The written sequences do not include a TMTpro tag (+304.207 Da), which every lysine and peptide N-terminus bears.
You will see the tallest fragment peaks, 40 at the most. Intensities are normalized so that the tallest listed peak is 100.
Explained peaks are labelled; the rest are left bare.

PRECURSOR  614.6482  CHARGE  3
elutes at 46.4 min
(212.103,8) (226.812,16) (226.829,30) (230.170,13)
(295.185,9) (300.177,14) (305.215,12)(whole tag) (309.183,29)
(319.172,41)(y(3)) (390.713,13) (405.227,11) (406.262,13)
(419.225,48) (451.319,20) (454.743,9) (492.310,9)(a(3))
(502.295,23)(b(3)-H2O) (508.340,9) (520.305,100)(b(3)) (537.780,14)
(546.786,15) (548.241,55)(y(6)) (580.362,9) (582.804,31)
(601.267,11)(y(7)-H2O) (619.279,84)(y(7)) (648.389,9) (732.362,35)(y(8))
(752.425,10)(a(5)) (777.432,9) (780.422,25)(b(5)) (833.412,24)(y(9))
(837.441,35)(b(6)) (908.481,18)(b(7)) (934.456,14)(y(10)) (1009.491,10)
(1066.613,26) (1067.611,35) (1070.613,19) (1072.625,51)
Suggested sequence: GGTPYGATTIAGGDGSR (high, 99%)
Mods: only the fixed ones
Monoisotopic mass: 1840.9240 Da
Matched intensity: 51%
Observed mass: 1840.923 Da

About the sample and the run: The enzyme used for digestion was trypsin. For these measurements the instrument was Orbitrap Fusion Lumos.